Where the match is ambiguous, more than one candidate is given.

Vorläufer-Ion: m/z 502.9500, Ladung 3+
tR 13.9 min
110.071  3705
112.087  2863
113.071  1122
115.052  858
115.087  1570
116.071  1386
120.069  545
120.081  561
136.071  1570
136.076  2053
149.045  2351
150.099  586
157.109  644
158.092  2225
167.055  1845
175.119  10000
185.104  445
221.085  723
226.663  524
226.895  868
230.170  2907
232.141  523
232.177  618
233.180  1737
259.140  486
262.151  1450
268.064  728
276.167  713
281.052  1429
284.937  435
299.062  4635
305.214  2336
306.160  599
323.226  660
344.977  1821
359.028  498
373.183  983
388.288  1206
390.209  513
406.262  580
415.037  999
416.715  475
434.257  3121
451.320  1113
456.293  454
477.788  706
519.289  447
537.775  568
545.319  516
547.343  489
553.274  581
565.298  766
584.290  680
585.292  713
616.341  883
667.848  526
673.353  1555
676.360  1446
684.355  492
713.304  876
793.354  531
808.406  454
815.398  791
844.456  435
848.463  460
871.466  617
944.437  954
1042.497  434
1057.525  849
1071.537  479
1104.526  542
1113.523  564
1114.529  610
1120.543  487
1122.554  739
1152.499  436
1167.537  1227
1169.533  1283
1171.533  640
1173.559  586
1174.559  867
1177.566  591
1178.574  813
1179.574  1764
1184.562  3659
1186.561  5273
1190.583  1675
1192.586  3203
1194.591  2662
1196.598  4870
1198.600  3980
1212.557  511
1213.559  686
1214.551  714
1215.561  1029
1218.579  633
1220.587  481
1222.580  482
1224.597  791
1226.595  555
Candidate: [TMTpro]-GK[TMTpro]GCYNTR
Reliability: confident
Calculated mass: 1505.8270 Da
Precursor error: +0.8 ppm
Matched intensity: 20%
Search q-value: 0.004
Protein: ATP-dependent RNA helicase DDX1 (DDX1, Q92499)
Taxon: Homo sapiens
Measured neutral mass: 1505.828 Da
Marked peaks:
y1+	175.119
imm R-NH3	112.087
cleaved tag	305.214
y1-NH3+	158.092
imm Y	136.076
y3-NH3+	373.183
b6++	616.341
y6+	713.304
y2+	276.167
b4++	477.788
y1-H2O+	157.109
y4+	553.274
y3+	390.209
y2-NH3+	259.140

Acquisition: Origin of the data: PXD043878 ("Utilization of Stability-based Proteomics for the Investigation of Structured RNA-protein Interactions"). Organism: Homo sapiens. Conditions of this sample: strain: LNCaP; material: nuclear lysate. Proteolysis: trypsin. Data were collected with HCD fragmentation on Orbitrap Exploris 480.